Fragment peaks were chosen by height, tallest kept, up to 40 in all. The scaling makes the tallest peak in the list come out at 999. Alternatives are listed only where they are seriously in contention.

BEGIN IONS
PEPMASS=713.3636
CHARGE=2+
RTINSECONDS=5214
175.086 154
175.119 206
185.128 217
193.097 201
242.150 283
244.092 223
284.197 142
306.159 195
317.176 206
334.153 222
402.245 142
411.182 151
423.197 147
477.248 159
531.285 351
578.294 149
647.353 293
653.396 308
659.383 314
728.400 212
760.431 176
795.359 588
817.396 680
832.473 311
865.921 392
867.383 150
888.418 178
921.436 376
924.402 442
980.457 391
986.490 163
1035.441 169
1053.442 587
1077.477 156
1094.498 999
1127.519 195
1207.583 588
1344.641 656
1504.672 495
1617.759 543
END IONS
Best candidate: GYTSWAIGLC(cam)VAK (90%)
Mods: carbamidomethylation on C10
Elemental formula: C65H100N16O18S
Theoretical neutral mass: 1424.7122 Da
Error: +0.3 ppm
Matched intensity: 7%
Backbone bonds with an ion: 3 of 12
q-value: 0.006
Residues the ladder does not order: G1-A6, G8-L9, C10-K13
Fragment ions:
a2	193.097
y4	477.248
y6	647.353
y7	760.431

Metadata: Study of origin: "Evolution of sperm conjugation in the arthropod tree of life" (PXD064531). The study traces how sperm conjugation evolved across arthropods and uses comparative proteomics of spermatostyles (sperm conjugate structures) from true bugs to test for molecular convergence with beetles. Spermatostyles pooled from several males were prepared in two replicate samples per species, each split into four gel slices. Conditions of this sample: organism: Cuerna striata; material: spermatostyles (pooled from several males); extract: SDS-PAGE gel slice, in-gel tryptic digest; fraction: gel slice 3. Enzymatic digestion was performed using trypsin. Instrument for these spectra: Orbitrap Fusion Lumos.